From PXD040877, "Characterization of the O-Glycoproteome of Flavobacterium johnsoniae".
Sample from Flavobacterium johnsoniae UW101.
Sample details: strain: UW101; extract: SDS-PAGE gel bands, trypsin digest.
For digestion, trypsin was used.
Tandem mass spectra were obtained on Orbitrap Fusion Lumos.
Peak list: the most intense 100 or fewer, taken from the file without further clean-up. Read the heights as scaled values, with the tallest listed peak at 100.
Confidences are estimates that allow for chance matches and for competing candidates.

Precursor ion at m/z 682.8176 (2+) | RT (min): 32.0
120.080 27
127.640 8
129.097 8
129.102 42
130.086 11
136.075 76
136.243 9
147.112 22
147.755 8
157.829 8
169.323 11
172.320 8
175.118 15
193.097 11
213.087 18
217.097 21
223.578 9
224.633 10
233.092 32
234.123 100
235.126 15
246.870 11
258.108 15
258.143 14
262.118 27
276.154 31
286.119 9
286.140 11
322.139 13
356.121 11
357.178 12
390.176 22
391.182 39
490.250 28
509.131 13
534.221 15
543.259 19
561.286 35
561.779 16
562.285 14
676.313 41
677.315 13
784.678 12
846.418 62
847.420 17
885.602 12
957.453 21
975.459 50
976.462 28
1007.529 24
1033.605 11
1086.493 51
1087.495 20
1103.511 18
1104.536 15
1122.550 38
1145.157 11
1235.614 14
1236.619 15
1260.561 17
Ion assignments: 120.080 is imm. F | 129.102 is y1-H2O | 130.086 is y1-NH3 | 147.112 is y1 | 234.123 is a2 | 235.126 is a2 isotope | 258.108 is int. QE | 258.143 is y2-H2O | 262.118 is b2 | 276.154 is y2 | 286.140 is int. GID | 357.178 is int. GIDA | 390.176 is b3 | 391.182 is y3 | 490.250 is y4 | 543.259 is y10-H2O^2+ | 561.286 is y5 | 562.285 is y5 isotope | 676.313 is y6 | 677.315 is y6 isotope | 846.418 is y8 | 847.420 is y8 isotope | 957.453 is y9-H2O | 975.459 is y9 | 976.462 is y9 isotope | 1086.493 is y10-NH3 | 1087.495 is y10-NH3 isotope | 1103.511 is y10
Match: NFQEGIDAVDEK (secure)
Modified residues: none | Molecular formula: C58H89N15O23 | Calculated monoisotopic mass: 1363.6256 Da | Taxon: Flavobacterium johnsoniae | Measured neutral mass: 1363.621 Da